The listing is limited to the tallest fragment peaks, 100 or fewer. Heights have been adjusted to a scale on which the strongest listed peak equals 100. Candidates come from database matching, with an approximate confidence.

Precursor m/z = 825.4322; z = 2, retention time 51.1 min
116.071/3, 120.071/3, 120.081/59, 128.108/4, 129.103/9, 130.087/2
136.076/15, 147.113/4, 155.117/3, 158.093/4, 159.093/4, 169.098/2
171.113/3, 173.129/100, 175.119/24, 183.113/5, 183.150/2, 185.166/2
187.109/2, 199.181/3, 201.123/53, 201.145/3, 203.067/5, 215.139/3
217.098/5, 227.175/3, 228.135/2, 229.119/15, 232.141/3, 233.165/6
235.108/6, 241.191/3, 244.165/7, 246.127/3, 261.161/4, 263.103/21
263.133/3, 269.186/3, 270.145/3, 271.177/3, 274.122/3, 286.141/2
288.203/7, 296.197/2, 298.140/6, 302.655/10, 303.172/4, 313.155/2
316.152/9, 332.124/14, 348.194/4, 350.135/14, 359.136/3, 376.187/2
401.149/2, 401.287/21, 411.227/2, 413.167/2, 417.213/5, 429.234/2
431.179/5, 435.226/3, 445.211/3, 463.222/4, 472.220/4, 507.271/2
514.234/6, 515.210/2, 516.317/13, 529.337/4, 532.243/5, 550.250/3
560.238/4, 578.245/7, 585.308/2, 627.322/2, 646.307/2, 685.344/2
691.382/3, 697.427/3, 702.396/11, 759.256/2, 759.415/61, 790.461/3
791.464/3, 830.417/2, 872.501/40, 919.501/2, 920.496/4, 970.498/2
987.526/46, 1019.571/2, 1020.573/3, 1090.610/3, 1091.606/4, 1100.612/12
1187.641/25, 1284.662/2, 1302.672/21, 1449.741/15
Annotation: y1 (175.119); y2 (288.203); y3 (401.287); y4 (516.317); y5 (702.396); y6 (759.415); y7 (872.501); y8 (987.526); y9 (1100.612); y10 (1187.641); y11 (1302.672); y12 (1449.741); b2 (201.123); b3 (348.194); b4 (463.222); b5 (550.250); y1-NH3 (158.093); y2-NH3 (271.177); y8-NH3 (970.498); y11-H2O (1284.662); b2-H2O (183.113); b4-H2O (445.211); b5-H2O (532.243); a2 (173.129); a4 (435.226); int. IG (171.113); int. LL-CO (199.181); int. DS (203.067); int. LL (227.175); int. LD (229.119); int. IF-CO (233.165); int. FD-CO (235.108); int. IF (261.161); int. FD (263.103); int. DIG (286.141); int. DSL-H2O (298.140); int. DSL (316.152); int. FDS-H2O (332.124); int. FDS (350.135); int. GWD (359.136); int. IFD (376.187); int. SLDI (429.234); int. DSLD (431.179); int. DIGW (472.220); immonium F (120.081); immonium W (159.093)
Possible sequences:
  SIFDSLDIGWDLLR: 0.99
Mods: none; Formula: C76H116N18O23; Precursor error: +2.3 ppm; Cleavages seen: 12 of 13; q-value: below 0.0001; From protein: Vacuolar proton pump subunit B (EmuJ_001077900, A0A068YLI8); Position in protein: 462-475; Order taken from the database: S1-I2

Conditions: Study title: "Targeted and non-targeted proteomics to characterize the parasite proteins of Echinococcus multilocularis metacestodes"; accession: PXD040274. Sample species: Echinococcus multilocularis. Experimental condition: material: metacestode vesicle tissue; method: nanoLC C18, Q Exactive, data-dependent label-free. Digest: trypsin. Fragmented by HCD.